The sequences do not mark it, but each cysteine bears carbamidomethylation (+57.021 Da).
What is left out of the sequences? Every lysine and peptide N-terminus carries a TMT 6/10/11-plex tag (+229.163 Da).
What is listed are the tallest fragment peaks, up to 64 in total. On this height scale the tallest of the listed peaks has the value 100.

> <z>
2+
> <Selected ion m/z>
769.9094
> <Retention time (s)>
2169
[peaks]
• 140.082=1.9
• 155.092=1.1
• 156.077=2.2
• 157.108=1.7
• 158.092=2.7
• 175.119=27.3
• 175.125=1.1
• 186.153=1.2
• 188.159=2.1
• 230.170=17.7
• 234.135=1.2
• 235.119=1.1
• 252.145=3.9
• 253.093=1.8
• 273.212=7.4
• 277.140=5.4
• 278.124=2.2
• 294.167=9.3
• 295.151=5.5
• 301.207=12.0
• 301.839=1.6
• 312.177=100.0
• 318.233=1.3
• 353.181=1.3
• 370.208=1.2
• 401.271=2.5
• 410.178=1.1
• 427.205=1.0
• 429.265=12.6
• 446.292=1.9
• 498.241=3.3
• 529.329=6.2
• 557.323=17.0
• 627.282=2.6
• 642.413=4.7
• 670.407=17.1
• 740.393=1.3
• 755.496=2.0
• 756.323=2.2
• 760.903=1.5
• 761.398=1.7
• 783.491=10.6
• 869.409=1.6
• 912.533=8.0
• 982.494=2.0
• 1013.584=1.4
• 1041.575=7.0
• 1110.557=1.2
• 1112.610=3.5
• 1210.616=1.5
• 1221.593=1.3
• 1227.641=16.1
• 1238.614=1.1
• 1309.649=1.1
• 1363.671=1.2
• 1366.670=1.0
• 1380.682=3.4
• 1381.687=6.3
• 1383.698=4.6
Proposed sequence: AQQLIEEADHR (firm)
PTMs: only the fixed ones | Monoisotopic mass: 1537.8052 Da | Mass error: -0.6 ppm | Protein match: Paramyosin (A0A286QYA2)
Peak assignments: 157.108 y1-H2O, 158.092 y1-NH3, 175.119 y1, 230.170 tag ion, 253.093 internal DH, 273.212 a1, 294.167 y2-H2O, 295.151 y2-NH3, 301.207 b1, 312.177 y2, 370.208 internal QQL, 401.271 a2, 410.178 y3-NH3, 427.205 y3, 429.265 b2, 498.241 y4, 529.329 a3, 557.323 b3, 627.282 y5, 642.413 a4, 670.407 b4, 755.496 a5, 756.323 y6, 760.903 p-H2O++, 761.398 p-NH3++, 783.491 b5, 869.409 y7, 912.533 b6, 982.494 y8, 1013.584 a7, 1041.575 b7, 1110.557 y9, 1112.610 b8, 1210.616 b9-NH3, 1221.593 y10-NH3, 1227.641 b9, 1238.614 y10

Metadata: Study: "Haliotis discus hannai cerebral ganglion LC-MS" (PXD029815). In terms of species, the sample is from Haliotis discus hannai. Sample details: run type: fraction series; material: cerebral ganglion; time of day: 00:00 (group D) and 12:00 (group L) mixed in TMT set. Protein cleavage by trypsin. The fragmentation method was HCD, and the measurements were made on LTQ FT.